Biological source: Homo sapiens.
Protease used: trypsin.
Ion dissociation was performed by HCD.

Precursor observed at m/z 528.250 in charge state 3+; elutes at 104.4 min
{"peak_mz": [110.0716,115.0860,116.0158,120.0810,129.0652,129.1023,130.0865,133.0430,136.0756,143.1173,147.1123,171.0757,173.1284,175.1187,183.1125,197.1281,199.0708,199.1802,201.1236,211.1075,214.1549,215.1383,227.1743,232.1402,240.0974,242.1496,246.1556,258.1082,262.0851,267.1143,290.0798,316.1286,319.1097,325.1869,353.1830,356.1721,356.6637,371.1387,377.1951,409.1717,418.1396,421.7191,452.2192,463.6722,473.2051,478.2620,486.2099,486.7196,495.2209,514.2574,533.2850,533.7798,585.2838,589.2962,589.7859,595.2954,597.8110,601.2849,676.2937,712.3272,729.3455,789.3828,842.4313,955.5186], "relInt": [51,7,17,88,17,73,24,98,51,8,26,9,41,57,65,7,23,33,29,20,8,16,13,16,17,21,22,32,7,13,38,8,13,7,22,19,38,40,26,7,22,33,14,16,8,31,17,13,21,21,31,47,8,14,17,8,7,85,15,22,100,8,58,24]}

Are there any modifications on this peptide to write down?
Yes, the peptide bears cyclisation to pyroglutamate on the N-terminus and carbamidomethylation on C3.

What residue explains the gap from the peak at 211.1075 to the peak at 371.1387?
The observed gap, 160.0312, agrees with the residue mass of cysteine (C) with carbamidomethylation, 160.0306.

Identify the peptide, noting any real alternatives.
(-17.03)-QVC(+57.02)EQLIQSHMAR, highly likely

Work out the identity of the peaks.
y1 175.1187, y2 246.1556, y3 377.1951, y4 514.2574, y5 601.2849, y6 729.3455, y7 842.4313, y7(2+) 421.7191, y8 955.5186, y8(2+) 478.2620, b2 211.1075, b3 371.1387, y6-17 712.3272, y6-18(2+) 356.1721, y6-17(2+) 356.6637, y9-18(2+) 533.2850, y9-17(2+) 533.7798, y10-18(2+) 597.8110, a2 183.1125, int LI-28 199.1802, int QL-28 214.1549, int LI 227.1743, int EQ-18 240.0974, int QL 242.1496, int EQ 258.1082, int C(+57.02)E-28 262.0851, int C(+57.02)E 290.0798, int C(+57.02)EQ 418.1396, Imm-H 110.0716, Imm-C(cam) 133.0430

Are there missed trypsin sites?
It has none.

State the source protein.
Collagen alpha-1(XIV) chain (COL14A1, Q05707), residues 1622 to 1634.